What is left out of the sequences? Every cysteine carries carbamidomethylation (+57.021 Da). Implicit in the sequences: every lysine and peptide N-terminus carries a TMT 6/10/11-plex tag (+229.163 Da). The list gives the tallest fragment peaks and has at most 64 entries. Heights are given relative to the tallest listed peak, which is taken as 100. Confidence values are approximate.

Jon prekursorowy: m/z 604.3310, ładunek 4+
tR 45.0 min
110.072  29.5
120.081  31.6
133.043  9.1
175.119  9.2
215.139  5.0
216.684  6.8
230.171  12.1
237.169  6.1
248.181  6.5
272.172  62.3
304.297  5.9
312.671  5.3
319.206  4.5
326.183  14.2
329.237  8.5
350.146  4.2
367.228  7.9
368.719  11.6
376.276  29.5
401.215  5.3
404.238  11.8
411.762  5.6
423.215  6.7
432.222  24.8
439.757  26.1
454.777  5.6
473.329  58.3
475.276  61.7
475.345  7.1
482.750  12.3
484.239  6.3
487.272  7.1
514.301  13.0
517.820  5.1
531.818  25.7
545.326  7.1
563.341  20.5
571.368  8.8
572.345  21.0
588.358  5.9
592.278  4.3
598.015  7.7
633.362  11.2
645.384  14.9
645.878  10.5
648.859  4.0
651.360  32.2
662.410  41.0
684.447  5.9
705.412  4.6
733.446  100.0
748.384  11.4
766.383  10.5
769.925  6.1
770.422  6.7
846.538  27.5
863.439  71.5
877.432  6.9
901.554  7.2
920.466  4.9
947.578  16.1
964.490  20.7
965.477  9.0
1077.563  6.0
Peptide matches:
1. VQAHAAAALINFTEDCPK, 99%
Calculated monoisotopic mass: 2413.2830 Da
Explained intensity: 35%
Backbone bonds with an ion: 13 of 17
Residues whose order the peaks leave open: Q2-A5, F12-T13
Explained peaks: 376.276 is y1; 473.329 is y2; 237.169 is y2^2+; 633.362 is y3; 748.384 is y4; 877.432 is y5; 329.237 is b1; 368.719 is b5^2+; 404.238 is b6^2+; 439.757 is b7^2+; 475.276 is b8^2+; 531.818 is b9^2+; 588.358 is b10^2+; 645.384 is b11^2+; 110.072 is imm H; 120.081 is imm F; 133.043 is imm C(cam); 230.171 is tag ion

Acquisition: The sample analysed here came from Rattus norvegicus. Conditions of this sample: material: adenohypophysis; multiplexed conditions: negative control and GnRH (gonadorelin) treated. Proteins were cut into peptides with trypsin. The instrument in this experiment was Q Exactive HF; ions were fragmented by HCD.